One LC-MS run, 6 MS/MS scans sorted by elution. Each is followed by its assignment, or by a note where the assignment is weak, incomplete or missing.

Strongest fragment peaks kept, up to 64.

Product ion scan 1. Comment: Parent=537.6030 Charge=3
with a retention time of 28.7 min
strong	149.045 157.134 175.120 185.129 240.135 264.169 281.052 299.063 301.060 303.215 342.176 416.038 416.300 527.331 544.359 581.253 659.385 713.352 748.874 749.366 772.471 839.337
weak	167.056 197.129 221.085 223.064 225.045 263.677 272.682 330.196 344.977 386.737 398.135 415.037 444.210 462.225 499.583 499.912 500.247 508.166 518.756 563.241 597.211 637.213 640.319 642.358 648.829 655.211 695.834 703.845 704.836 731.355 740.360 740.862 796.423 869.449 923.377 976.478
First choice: IAEKDEEIDQLKR with an aluminium ion in place of three protons (+23.958 Da); the site is not settled
Probability: 0.90
Other contenders: none close
Labelled peaks: 175.120 (y1), 659.385 (y5), 544.359 (y4), 416.300 (y3), 303.215 (y2), 527.331 (y4-NH3), 749.366 (y12++), 157.134 (a2), 772.471 (y6), 185.129 (b2), 264.169 (y4-NH3++), 581.253 (b5), 839.337 (b7), 386.737 (y6++), 740.862 (y12-H2O++ 13C), 500.247 (y12+++ 13C), 740.360 (y12-H2O++), 499.912 (y12+++), 563.241 (b5-H2O), 330.196 (y5++), 642.358 (y5-NH3), 704.836 (y11-H2O++), 272.682 (y4++), 225.045 (int(AE[+23.9581]))

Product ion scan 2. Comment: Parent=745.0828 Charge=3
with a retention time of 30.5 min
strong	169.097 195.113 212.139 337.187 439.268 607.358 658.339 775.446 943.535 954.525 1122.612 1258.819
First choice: KPAAAPAPAPAPAPAPAKPK[+27.9949]EEK
Probability: 0.35
Other contenders: another sequence or form [0.65]
Labelled peaks: 775.446 (b9), 954.525 (y8), 1122.612 (y10), 169.097 (int(PA)), 943.535 (b11), 439.268 (b5), 658.339 (y5), 337.187 (int(APAP)), 607.358 (b7)

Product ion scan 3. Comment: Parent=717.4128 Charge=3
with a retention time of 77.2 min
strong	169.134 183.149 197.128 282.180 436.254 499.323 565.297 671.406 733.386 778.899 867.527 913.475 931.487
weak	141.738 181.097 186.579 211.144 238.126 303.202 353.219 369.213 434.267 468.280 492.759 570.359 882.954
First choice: [+57.0215]-APPIEPAPTPIAAPVTAPVVGK
Probability: 0.40
Other contenders: another sequence or form [0.60]
Labelled peaks: 867.527 (y9), 499.323 (y5), 931.487 (b9), 913.475 (b9-H2O), 671.406 (y7), 282.180 (int(PIA)), 565.297 (b5), 183.149 (int(PI-CO)), 733.386 (b7), 197.128 (int(PV)), 169.134 (int(PV-CO)), 436.254 (b4), 369.213 (int(APVT)), 570.359 (y6), 303.202 (y3), 434.267 (y9++), 211.144 (int(PI)), 353.219 (int(PIAA))

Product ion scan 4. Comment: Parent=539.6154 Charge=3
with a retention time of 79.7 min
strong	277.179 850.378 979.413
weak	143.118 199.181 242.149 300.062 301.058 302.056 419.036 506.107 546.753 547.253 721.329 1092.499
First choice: AGLLGLLEEMRDD[+57.0215]K
Probability: 0.15
Other contenders: AGLLGLLEEMRD[+57.0215]DK [0.15]; another sequence or form [0.70]
Same sequence; the site is what is uncertain.
Labelled peaks, taking the likeliest candidate: 979.413 (y7), 850.378 (y6), 1092.499 (y8), 242.149 (b3), 721.329 (y5), 547.253 (y8++ 13C), 546.753 (y8++)

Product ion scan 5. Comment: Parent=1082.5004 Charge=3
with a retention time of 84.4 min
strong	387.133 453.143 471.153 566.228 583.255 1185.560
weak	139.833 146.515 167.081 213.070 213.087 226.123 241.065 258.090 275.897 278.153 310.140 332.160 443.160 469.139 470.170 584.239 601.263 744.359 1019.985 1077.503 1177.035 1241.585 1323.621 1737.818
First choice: C[+57.0215]PETLFQPSFIGMESAGIH[+57.0215]ETTYNSIMK
Probability: 0.25
Other contenders: C[+57.0215]PETLFQPSFIGMESAGIHE[+57.0215]TTYNSIMK [0.05]; C[+57.0215]PETLFQPSFIGME[+57.0215]SAGIHETTYNSIMK [0.05]; another sequence or form [0.65]
Same sequence; the site is what is uncertain.
Labelled peaks, taking the likeliest candidate: 1185.560 (y21++), 583.255 (b5-H2O), 387.133 (b3), 278.153 (y2), 470.170 (b4-H2O), 601.263 (b5), 1737.818 (y15), 258.090 (b2), 1177.035 (y21-NH3++), 1019.985 (y18++), 332.160 (int(PSF))

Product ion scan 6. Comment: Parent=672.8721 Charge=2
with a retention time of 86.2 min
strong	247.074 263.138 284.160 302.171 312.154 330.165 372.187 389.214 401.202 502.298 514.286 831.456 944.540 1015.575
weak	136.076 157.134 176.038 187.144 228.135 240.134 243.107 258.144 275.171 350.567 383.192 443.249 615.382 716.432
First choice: [+27.9949]-TSIAIDTIINQK
Probability: 0.85
Other contenders: another sequence or form [0.15]
Bond coverage: 8 of 11; Protein match: ATP synthase F(1) complex subunit alpha, mitochondrial (Atp5f1a, Q03265); Taxon: Mus musculus
Labelled peaks: 330.165 (b3), 401.202 (b4), 831.456 (y7), 312.154 (b3-H2O), 389.214 (y3), 944.540 (y8), 1015.575 (y9), 502.298 (y4), 372.187 (y3-NH3), 302.171 (a3), 514.286 (b5), 716.432 (y6), 258.144 (y2-NH3), 383.192 (b4-H2O), 615.382 (y5), 243.107 (int(NQ)), 443.249 (int(IDTI)), 275.171 (y2), 228.135 (int(IN))

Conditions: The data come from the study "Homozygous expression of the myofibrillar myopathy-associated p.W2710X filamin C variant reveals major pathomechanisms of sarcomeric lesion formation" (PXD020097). Sample organism: Mus musculus. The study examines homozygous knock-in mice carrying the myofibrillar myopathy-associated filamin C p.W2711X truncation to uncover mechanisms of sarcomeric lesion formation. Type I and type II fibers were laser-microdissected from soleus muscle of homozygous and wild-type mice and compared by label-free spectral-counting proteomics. Experimental condition: material: soleus muscle fiber sarcoplasm, laser-microdissected; extract: tryptic digest. Enzyme: trypsin. The instrument in this experiment was Q Exactive.